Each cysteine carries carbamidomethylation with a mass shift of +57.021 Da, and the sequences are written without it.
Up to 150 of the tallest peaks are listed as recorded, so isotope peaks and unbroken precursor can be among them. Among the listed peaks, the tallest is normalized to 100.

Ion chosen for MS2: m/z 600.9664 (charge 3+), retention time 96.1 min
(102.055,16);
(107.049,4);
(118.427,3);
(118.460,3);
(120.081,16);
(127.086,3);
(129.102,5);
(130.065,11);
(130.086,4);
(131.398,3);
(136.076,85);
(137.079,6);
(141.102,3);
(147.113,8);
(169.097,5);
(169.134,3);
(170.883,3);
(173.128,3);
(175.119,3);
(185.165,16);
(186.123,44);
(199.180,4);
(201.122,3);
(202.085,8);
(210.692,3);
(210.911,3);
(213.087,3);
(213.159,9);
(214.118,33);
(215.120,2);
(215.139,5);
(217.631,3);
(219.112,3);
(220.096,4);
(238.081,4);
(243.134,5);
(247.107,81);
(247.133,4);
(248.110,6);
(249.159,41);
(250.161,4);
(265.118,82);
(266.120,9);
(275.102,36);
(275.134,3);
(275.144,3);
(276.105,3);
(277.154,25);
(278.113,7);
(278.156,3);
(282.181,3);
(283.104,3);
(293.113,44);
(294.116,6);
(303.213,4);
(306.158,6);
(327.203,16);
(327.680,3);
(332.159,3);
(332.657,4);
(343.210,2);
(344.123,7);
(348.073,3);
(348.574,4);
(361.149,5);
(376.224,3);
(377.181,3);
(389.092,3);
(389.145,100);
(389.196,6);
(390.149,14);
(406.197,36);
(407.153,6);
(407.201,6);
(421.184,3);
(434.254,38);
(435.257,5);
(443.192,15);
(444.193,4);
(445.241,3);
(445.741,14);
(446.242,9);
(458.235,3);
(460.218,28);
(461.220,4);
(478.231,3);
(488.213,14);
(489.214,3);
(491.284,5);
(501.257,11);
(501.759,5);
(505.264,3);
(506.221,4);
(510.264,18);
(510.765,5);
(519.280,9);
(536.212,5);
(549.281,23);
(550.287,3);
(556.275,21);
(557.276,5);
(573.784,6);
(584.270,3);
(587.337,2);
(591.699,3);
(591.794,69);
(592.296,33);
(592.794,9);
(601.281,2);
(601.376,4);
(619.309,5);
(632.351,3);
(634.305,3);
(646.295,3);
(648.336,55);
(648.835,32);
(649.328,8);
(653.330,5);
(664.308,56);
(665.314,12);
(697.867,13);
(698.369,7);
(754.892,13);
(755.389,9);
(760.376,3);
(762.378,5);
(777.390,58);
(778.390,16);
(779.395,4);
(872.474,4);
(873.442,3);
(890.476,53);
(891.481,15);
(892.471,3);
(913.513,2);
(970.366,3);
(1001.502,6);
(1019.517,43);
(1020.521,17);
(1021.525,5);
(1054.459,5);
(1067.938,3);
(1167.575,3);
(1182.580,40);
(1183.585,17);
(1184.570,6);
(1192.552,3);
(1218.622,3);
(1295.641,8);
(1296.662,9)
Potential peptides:
  EYNVIYELLDDMRK (prob. 99%)
Modified residues: none
Elemental formula: C80H125N19O26S
Calculated mass: 1799.8764 Da
Mass error: +0.5 ppm
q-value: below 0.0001
From protein: Translation initiation factor IF-2, chloroplastic (AXG93_2189s1110, A0A176WQT9)
Taxon: Marchantia polymorpha
Peak labels: 102.06: a1 | 129.10: y1-H2O | 130.09: y1-NH3 | 136.08: immonium Y | 137.08: immonium Y isotope | 147.11: y1 | 185.17: int. VI-CO | 186.12: int. NV-CO | 213.16: int. VI | 214.12: int. NV | 215.12: int. NV isotope | 215.14: int. EL-CO | 217.63: y3^2+ | 243.13: int. EL | 249.16: int. IY-CO | 250.16: int. IY-CO isotope | 265.12: a2 | 266.12: a2 isotope | 275.10: b2-H2O | 275.14: y4^2+ | 276.11: b2-H2O isotope | 277.15: int. IY | 278.11: int. YN | 278.16: int. IY isotope | 293.11: b2 | 294.12: b2 isotope | 303.21: y2 | 327.20: int. NVI | 332.66: y5^2+ | 376.22: int. VIY | 377.18: int. YNV | 389.15: b3-H2O | 389.20: y6^2+ | 390.15: b3-H2O isotope | 406.20: int. IYE | 407.15: b3 | 407.20: int. IYE isotope | 434.25: y3 | 435.26: y3 isotope | 445.74: y7^2+ | 446.24: y7^2+ isotope | 478.23: a4 | 488.21: b4-H2O | 489.21: b4-H2O isotope | 501.26: y8-H2O^2+ | 501.76: y8-H2O^2+ isotope | 505.26: int. VIYE | 506.22: b4 | 510.26: y8^2+ | 510.77: y8^2+ isotope | 519.28: int. IYEL | 549.28: y4 | 550.29: y4 isotope | 591.79: y9^2+ | 592.30: y9^2+ isotope | 592.79: y9^2+ 2nd isotope | 619.31: b5 | 646.30: y5-H2O | 648.34: y10^2+ | 648.84: y10^2+ isotope | 664.31: y5 | 665.31: y5 isotope | 697.87: y11^2+ | 698.37: y11^2+ isotope | 754.89: y12^2+ | 755.39: y12^2+ isotope | 777.39: y6 | 778.39: y6 isotope | 779.40: y6 2nd isotope | 873.44: y7-NH3 | 890.48: y7 | 891.48: y7 isotope | 1001.50: y8-H2O | 1019.52: y8 | 1020.52: y8 isotope | 1021.53: y8 2nd isotope | 1182.58: y9 | 1183.59: y9 isotope

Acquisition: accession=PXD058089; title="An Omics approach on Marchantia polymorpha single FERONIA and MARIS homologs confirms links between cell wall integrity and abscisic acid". The sample originates from Marchantia polymorpha. Sample details: run type: fraction series; material: thallus with rhizoids; pooled conditions: Tak-1, Tak-2, Mpfer-1, Mpmri-1; extract: strong cation exchange fractionation; fraction: SCX fraction 8. Digestion of the proteins employed trypsin. MS2 spectra: HCD, acquired on Q Exactive Plus.